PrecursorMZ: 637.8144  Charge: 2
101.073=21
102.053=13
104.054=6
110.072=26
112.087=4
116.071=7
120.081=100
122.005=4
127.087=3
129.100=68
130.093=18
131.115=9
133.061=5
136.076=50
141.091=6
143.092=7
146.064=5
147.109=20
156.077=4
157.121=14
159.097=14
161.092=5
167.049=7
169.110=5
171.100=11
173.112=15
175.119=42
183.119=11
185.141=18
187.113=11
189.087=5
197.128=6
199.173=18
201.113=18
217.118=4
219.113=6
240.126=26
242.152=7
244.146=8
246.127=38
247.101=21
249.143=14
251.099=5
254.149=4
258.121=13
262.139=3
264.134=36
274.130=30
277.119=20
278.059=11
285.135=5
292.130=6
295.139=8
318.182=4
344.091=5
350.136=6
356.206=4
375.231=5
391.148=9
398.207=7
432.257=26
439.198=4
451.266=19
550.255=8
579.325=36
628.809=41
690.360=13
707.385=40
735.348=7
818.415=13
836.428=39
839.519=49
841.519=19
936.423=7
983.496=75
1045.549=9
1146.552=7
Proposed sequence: QYFEQFGTVR
Reliability: secure
PTMs: none
Chemical formula: C59H83N15O17
Theoretical neutral mass: 1273.6091 Da
Bond coverage: 7 of 9
Protein: Nucleolar protein interacting with the FHA domain of MKI67 (NIFK, A0A8V0ZLX0)
Residues: 63-72
Protein's organism: Gallus gallus
Annotation:
| m/z | ion |
|---|---|
| 101.073 | a1 |
| 112.087 | imm(R-NH3) |
| 120.081 | imm(F) |
| 136.076 | imm(Y) |
| 175.119 | y1 |
| 264.134 | a2 |
| 277.119 | int. FE |
| 292.130 | b2 |
| 432.257 | y4 |
| 439.198 | b3 |
| 579.325 | y5 |
| 628.809 | precursor-H2O++ |
| 690.360 | y6-NH3 |
| 707.385 | y6 |
| 818.415 | y7-H2O |
| 836.428 | y7 |
| 983.496 | y8 |
| 1146.552 | y9 |

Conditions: The sample originates from Gallus gallus. The sample: strain: specific-pathogen-free White Leghorn; material: spleen; time: 4 days post-infection. Peptides were generated by digestion with trypsin. Instrument for these spectra: Q Exactive.